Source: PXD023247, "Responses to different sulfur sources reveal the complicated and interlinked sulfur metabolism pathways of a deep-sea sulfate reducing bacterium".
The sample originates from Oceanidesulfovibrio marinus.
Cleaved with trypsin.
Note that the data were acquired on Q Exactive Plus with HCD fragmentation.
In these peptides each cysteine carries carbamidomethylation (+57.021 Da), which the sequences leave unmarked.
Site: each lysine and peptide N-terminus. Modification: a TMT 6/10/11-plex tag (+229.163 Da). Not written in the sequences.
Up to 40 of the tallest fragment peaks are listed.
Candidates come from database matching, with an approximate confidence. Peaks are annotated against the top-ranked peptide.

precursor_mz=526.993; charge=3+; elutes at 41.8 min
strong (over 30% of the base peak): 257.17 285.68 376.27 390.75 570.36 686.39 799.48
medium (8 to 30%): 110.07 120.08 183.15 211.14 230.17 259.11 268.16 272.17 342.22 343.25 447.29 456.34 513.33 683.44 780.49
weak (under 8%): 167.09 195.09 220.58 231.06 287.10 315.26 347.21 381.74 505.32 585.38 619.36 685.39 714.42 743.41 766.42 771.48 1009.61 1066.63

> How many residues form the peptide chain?
Length: 10 residues.

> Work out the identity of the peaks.
| m/z | ion |
|---|---|
| 376.27 | y_1 |
| 513.33 | y_2 |
| 257.17 | y_2^2+ |
| 570.36 | y_3 |
| 285.68 | y_3^2+ |
| 683.44 | y_4 |
| 342.22 | y_4^2+ |
| 780.49 | y_5 |
| 390.75 | y_5^2+ |
| 447.29 | y_6^2+ |
| 343.25 | b_1 |
| 456.34 | b_2 |
| 686.39 | b_4 |
| 799.48 | b_5 |
| 1009.61 | b_7 |
| 1066.63 | b_8 |
| 315.26 | a_1 |
| 771.48 | a_5 |
| 167.09 | internal GH-28 |
| 183.15 | internal IP-28 |
| 195.09 | internal GH |
| 211.14 | internal IP |
| 231.06 | internal N(+0.98)D |
| 268.16 | internal PIG |
| 110.07 | imm H |
| 230.17 | cleaved tag |

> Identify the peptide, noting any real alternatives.
ILN(+0.98)DIPIGHK - probable, 95%

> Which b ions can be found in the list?
b1, b2, b4, b5, b7 and b8.

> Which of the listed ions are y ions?
y1, y2, y3, y4, y5 and y6.